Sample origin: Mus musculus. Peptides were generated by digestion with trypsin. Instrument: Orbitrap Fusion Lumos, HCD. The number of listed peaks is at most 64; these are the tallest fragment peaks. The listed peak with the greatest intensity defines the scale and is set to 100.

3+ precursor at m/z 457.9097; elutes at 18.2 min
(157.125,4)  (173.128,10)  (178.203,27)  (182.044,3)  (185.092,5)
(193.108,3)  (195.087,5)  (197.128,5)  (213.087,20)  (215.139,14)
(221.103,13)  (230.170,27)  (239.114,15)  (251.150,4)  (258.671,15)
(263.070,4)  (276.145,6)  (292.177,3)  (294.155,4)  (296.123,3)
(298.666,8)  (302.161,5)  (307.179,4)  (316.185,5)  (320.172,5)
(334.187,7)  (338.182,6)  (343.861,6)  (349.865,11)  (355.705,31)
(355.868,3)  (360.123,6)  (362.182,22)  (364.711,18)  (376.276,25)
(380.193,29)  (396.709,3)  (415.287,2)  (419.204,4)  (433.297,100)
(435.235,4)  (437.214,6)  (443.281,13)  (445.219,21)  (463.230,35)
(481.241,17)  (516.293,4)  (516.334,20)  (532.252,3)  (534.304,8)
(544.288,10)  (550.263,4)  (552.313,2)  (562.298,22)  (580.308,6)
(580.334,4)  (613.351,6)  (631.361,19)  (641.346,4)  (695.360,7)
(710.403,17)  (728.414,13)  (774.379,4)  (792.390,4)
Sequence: EIHTVPDM(+15.99)GK(+229.16) [0.99]
PTMs: oxidation on M8 and a TMT 6/10/11-plex tag on K10; Formula: C56[13C]4H99N14[15N]O19S; Mass error: +0.4 ppm; Matched intensity: 56%; Protein: Serine/threonine-protein phosphatase 2A activator (Ptpa, P58389); Location: 29-38; Species: Mus musculus; Measured neutral mass: 1370.707 Da; Stretches of unproven order: E1-H3
Ions assigned:
a(2)	215.139
tag ion	230.170
int(HTV-H2O)	320.172
int(HTV)	338.182
int(PDM(+15.99))	360.123
b(3)-H2O	362.182
y(5)-CH4SO^2	364.711
y(1)	376.276
b(3)	380.193
y(5)^2	396.709
y(2)-H2O	415.287
y(2)	433.297
int(HTVP)	435.235
b(4)-H2O	463.230
b(4)	481.241
y(3)-CH4SO	516.334
a(5)	552.313
b(5)-H2O	562.298
b(5)	580.308
y(3)	580.334
y(4)-CH4SO	631.361
y(4)	695.360
y(5)-CH4SO	728.414
b(7)-H2O	774.379
b(7)	792.390